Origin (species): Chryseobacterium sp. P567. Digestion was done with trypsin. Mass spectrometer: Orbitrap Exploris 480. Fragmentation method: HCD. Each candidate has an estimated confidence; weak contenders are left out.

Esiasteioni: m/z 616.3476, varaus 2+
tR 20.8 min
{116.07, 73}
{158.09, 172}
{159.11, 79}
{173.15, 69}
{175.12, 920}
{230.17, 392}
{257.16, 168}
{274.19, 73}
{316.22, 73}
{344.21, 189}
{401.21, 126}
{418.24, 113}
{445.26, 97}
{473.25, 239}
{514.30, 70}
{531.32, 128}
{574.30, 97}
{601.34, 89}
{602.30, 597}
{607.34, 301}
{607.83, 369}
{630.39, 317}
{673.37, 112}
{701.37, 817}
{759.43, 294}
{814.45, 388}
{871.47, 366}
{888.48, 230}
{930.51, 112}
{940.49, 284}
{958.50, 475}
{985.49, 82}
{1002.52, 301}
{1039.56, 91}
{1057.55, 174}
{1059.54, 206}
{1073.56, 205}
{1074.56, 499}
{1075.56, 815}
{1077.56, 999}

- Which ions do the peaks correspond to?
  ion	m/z
y(1)	175.12
y(2)	274.19
y(4)	418.24
y(5)	531.32
y(6)	630.39
y(7)	759.43
y(8)	888.48
b(1)	344.21
b(2)	473.25
b(3)	602.30
b(4)	701.37
b(5)	814.45
b(6)	871.47
b(7)	958.50
y(1)-NH3	158.09
y(2)-NH3	257.16
y(4)-NH3	401.21
y(5)-NH3	514.30
b(7)-H2O	940.49
b(8)-H2O	1039.56
a(1)	316.22
a(2)	445.26
a(3)	574.30
a(4)	673.37
a(7)	930.51
precursor-H2O++	607.34
precursor-NH3++	607.83
intact tag	230.17

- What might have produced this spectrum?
    (tmt)-NEEVLGSVR (99%)

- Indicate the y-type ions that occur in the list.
  y1, y2, y4, y5, y6, y7 and y8.

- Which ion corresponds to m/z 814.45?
  You are looking at b(5) at m/z 814.45, which corresponds to the first 5 residues (NEEVL), charge 1+.

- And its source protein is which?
  Serine hydroxymethyltransferase (glyA, A0A411DJR3, Chryseobacterium indologenes), residues 398 to 406.

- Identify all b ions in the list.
  b1, b2, b3, b4, b5, b6 and b7.